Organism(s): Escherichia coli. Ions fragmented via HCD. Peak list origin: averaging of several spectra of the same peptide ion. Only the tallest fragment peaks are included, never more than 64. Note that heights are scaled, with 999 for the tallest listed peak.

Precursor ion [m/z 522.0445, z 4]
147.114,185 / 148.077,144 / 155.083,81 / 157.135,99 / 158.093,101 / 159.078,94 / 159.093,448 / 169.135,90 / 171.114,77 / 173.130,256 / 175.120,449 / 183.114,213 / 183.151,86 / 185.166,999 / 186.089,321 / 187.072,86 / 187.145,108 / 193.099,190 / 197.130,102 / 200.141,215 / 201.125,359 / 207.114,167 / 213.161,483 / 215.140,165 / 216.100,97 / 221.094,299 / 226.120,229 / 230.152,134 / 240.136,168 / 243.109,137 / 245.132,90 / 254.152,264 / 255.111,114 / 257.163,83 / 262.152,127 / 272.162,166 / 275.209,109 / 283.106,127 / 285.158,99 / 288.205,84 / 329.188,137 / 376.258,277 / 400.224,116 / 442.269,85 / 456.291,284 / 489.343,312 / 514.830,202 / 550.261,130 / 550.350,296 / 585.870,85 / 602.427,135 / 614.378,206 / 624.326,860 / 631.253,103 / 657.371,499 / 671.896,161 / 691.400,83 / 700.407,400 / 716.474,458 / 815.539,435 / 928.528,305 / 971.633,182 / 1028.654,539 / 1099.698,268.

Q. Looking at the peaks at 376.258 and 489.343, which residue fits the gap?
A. The spacing of 113.085 matches leucine or isoleucine (L/I), whose residue mass is 113.084.

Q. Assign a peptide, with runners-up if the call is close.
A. GPAAARYGNGAAGGVVNIITKK
Confidence: 99%
Other contenders: none in contention

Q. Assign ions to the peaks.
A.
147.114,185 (y(1)) / 148.077,144 (n/a) / 155.083,81 (b(2)) / 157.135,99 (n/a) / 158.093,101 (n/a) / 159.078,94 (n/a) / 159.093,448 (n/a) / 169.135,90 (n/a) / 171.114,77 (n/a) / 173.130,256 (n/a) / 175.120,449 (n/a) / 183.114,213 (n/a) / 183.151,86 (n/a) / 185.166,999 (n/a) / 186.089,321 (int(AGG)) / 187.072,86 (n/a) / 187.145,108 (n/a) / 193.099,190 (n/a) / 197.130,102 (n/a) / 200.141,215 (n/a) / 201.125,359 (n/a) / 207.114,167 (n/a) / 213.161,483 (n/a) / 215.140,165 (n/a) / 216.100,97 (n/a) / 221.094,299 (n/a) / 226.120,229 (b(3)) / 230.152,134 (n/a) / 240.136,168 (int(PAA)) / 243.109,137 (int(NGA)) / 245.132,90 (n/a) / 254.152,264 (n/a) / 255.111,114 (n/a) / 257.163,83 (n/a) / 262.152,127 (n/a) / 272.162,166 (n/a) / 275.209,109 (y(2)) / 283.106,127 (n/a) / 285.158,99 (int(AGGV)) / 288.205,84 (n/a) / 329.188,137 (n/a) / 376.258,277 (y(3)) / 400.224,116 (n/a) / 442.269,85 (int(NIIT)) / 456.291,284 (n/a) / 489.343,312 (y(4)) / 514.830,202 (y(10)++) / 550.261,130 (n/a) / 550.350,296 (y(11)++) / 585.870,85 (y(12)++) / 602.427,135 (y(5)) / 614.378,206 (y(13)++) / 624.326,860 (n/a) / 631.253,103 (n/a) / 657.371,499 (n/a) / 671.896,161 (n/a) / 691.400,83 (y(15)-NH3++) / 700.407,400 (n/a) / 716.474,458 (y(6)) / 815.539,435 (y(7)) / 928.528,305 (n/a) / 971.633,182 (y(9)) / 1028.654,539 (y(10)) / 1099.698,268 (y(11)).